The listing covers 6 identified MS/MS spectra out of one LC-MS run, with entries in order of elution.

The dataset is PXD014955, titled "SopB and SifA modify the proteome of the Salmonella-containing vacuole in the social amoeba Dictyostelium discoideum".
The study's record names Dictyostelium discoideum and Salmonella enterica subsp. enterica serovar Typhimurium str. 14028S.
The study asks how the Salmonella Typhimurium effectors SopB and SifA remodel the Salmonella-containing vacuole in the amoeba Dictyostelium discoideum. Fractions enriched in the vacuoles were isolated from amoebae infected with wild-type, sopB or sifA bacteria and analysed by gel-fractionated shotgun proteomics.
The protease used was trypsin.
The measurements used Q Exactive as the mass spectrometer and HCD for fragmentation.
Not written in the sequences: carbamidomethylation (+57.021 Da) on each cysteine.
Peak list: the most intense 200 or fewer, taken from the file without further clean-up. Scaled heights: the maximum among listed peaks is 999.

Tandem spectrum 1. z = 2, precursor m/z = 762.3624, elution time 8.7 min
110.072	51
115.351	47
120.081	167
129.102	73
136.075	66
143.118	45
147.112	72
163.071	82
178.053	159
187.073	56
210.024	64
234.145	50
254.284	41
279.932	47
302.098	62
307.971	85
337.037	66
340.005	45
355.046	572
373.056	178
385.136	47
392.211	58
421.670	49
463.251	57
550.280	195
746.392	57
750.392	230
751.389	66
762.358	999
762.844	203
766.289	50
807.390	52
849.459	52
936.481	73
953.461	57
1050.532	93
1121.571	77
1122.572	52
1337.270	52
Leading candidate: DGETANSVSISAGTSK (near certain)
Fragment matches: 147.112 (y1) | 234.145 (y2) | 392.211 (y4) | 463.251 (y5) | 550.280 (y6) | 750.392 (y8) | 849.459 (y9) | 936.481 (y10) | 1050.532 (y11) | 1121.571 (y12) | 302.098 (b3) | 129.102 (y1-H2O) | 385.136 (b4-H2O) | 762.358 (prec++) | 751.389 (y8 isotope) | 1122.572 (y12 isotope)

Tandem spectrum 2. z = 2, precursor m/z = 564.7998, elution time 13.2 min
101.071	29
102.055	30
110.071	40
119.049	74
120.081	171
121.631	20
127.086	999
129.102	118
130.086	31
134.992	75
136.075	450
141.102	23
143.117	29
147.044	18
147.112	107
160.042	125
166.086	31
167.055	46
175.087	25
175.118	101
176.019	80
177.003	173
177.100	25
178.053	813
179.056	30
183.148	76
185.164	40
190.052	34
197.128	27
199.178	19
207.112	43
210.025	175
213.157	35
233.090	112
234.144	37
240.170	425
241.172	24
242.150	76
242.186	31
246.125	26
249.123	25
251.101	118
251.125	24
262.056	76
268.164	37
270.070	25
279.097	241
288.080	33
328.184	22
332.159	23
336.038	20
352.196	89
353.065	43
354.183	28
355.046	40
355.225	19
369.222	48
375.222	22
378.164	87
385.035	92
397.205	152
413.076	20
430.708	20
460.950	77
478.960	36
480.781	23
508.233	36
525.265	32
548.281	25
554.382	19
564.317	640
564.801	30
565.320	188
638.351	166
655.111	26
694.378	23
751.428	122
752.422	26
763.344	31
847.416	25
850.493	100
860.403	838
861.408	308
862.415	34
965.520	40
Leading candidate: YDVILQYSK (near certain)
Fragment matches: 147.112 (y1) | 234.144 (y2) | 397.205 (y3) | 525.265 (y4) | 638.351 (y5) | 751.428 (y6) | 850.493 (y7) | 965.520 (y8) | 279.097 (b2) | 378.164 (b3) | 129.102 (y1-H2O) | 130.086 (y1-NH3) | 508.233 (y4-NH3) | 251.101 (a2) | 328.184 (DVI internal) | 101.071 (immonium Q) | 136.075 (immonium Y)

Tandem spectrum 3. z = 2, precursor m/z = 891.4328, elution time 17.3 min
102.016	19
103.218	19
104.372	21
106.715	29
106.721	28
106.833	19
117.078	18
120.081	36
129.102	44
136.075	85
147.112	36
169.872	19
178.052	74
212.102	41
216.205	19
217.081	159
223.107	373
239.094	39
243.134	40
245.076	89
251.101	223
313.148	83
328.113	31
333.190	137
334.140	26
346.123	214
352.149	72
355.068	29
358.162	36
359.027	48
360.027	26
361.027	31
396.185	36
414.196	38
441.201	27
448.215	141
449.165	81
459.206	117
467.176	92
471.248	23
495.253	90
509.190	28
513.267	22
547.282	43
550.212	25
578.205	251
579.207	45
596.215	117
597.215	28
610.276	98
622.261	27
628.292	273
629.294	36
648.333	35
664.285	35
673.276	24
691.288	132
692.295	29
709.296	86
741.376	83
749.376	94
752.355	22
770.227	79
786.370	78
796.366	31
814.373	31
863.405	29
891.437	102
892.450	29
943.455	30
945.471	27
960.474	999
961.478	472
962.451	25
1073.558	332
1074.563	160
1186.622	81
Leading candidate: SYTDEIIPNTTVDWK (near certain)
Fragment matches: 147.112 (y1) | 333.190 (y2) | 448.215 (y3) | 547.282 (y4) | 648.333 (y5) | 749.376 (y6) | 960.474 (y8) | 1073.558 (y9) | 1186.622 (y10) | 251.101 (b2) | 352.149 (b3) | 467.176 (b4) | 596.215 (b5) | 709.296 (b6) | 129.102 (y1-H2O) | 943.455 (y8-NH3) | 334.140 (b3-H2O) | 449.165 (b4-H2O) | 578.205 (b5-H2O) | 691.288 (b6-H2O) | 223.107 (a2) | 212.102 (PN internal) | 217.081 (TD internal) | 243.134 (EI internal) | 245.076 (DE internal) | 313.148 (PNT internal) | 328.113 (TDE-H2O internal) | 346.123 (TDE internal) | 358.162 (DEI internal) | 414.196 (PNTT internal) | 459.206 (TDEI internal) | 513.267 (PNTTV internal) | 628.292 (PNTTVD internal) | 136.075 (immonium Y) | 579.207 (b5-H2O isotope) | 597.215 (b5 isotope) | 629.294 (PNTTVD internal isotope) | 692.295 (b6-H2O isotope) | 961.478 (y8 isotope) | 1074.563 (y9 isotope)

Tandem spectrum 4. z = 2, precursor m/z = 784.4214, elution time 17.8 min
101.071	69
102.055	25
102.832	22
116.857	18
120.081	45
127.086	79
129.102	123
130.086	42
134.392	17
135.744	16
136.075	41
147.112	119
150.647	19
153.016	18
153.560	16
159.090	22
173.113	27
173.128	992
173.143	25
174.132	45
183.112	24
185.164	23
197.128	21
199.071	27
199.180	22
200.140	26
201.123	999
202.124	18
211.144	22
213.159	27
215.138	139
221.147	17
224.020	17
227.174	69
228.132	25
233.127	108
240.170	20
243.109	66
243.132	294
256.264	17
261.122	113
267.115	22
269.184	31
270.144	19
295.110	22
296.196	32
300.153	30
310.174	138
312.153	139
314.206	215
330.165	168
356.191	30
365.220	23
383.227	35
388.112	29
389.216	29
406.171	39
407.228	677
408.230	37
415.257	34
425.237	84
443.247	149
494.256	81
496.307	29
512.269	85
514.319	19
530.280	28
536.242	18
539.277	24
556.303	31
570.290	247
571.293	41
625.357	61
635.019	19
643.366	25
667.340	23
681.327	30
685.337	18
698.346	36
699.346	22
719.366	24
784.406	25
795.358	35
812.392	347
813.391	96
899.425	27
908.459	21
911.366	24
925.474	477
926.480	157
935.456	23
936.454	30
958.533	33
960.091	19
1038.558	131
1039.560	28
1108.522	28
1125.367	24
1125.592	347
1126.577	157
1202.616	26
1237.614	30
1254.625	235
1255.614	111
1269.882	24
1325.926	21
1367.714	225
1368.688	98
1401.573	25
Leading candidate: TVIESIINQYPYK (near certain)
Fragment matches: 147.112 (y1) | 310.174 (y2) | 407.228 (y3) | 570.290 (y4) | 698.346 (y5) | 812.392 (y6) | 925.474 (y7) | 1038.558 (y8) | 1125.592 (y9) | 1254.625 (y10) | 1367.714 (y11) | 201.123 (b2) | 314.206 (b3) | 443.247 (b4) | 530.280 (b5) | 643.366 (b6) | 129.102 (y1-H2O) | 130.086 (y1-NH3) | 389.216 (y3-H2O) | 681.327 (y5-NH3) | 795.358 (y6-NH3) | 1237.614 (y10-NH3) | 183.112 (b2-H2O) | 296.196 (b3-H2O) | 425.237 (b4-H2O) | 512.269 (b5-H2O) | 625.357 (b6-H2O) | 173.128 (a2) | 415.257 (a4) | 185.164 (VI-CO internal) | 199.180 (II-CO internal) | 200.140 (IN-CO internal) | 213.159 (VI internal) | 215.138 (IE-CO internal) | 227.174 (II internal) | 228.132 (IN internal) | 233.127 (YP-CO internal) | 243.109 (NQ internal) | 243.132 (IE internal) | 261.122 (YP internal) | 312.153 (IES-H2O internal) | 330.165 (IES internal) | 356.191 (INQ internal) | 406.171 (NQY internal) | 101.071 (immonium Q) | 102.055 (immonium E) | 136.075 (immonium Y) | 174.132 (a2 isotope) | 202.124 (b2 isotope) | 408.230 (y3 isotope) | 571.293 (y4 isotope) | 699.346 (y5 isotope) | 813.391 (y6 isotope) | 926.480 (y7 isotope) | 1039.560 (y8 isotope)

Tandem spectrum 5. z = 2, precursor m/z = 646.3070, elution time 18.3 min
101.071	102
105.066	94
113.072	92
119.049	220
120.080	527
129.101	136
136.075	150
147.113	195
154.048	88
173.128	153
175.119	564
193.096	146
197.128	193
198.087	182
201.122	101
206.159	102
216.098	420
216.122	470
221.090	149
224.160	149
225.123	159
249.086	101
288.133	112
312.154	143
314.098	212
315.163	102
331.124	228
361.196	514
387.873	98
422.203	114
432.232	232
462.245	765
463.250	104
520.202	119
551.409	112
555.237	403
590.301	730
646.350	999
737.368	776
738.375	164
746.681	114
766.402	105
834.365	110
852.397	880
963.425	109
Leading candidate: (-17.03)-QLSQDFQTWR (near certain)
Fragment matches: 175.119 (y1) | 361.196 (y2) | 462.245 (y3) | 590.301 (y4) | 737.368 (y5) | 852.397 (y6) | 225.123 (b2) | 312.154 (b3) | 555.237 (b5) | 963.425 (y7-NH3) | 422.203 (b4-H2O) | 197.128 (a2) | 173.128 (LS-CO internal) | 198.087 (SQ-H2O internal) | 201.122 (LS internal) | 216.098 (SQ internal) | 288.133 (TW internal) | 331.124 (SQD internal) | 101.071 (immonium Q) | 120.080 (immonium F) | 463.250 (y3 isotope) | 738.375 (y5 isotope)

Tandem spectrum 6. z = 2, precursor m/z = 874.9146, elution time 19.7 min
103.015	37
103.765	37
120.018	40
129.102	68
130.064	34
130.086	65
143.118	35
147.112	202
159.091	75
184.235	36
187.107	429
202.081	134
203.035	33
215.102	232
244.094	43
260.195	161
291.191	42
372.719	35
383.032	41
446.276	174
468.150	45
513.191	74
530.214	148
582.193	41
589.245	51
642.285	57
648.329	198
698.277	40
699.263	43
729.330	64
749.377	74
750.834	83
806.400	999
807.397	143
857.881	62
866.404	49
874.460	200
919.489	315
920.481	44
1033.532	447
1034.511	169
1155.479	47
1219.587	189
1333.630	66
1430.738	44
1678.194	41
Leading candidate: DVSNNWNIGTSDWLK (near certain)
Fragment matches: 147.112 (y1) | 260.195 (y2) | 446.276 (y3) | 648.329 (y5) | 749.377 (y6) | 806.400 (y7) | 919.489 (y8) | 1033.532 (y9) | 1219.587 (y10) | 1333.630 (y11) | 215.102 (b2) | 530.214 (b5) | 129.102 (y1-H2O) | 130.086 (y1-NH3) | 513.191 (b5-NH3) | 698.277 (b6-H2O) | 699.263 (b6-NH3) | 187.107 (a2) | 866.404 (prec-NH3++) | 202.081 (SN internal) | 159.091 (immonium W) | 807.397 (y7 isotope)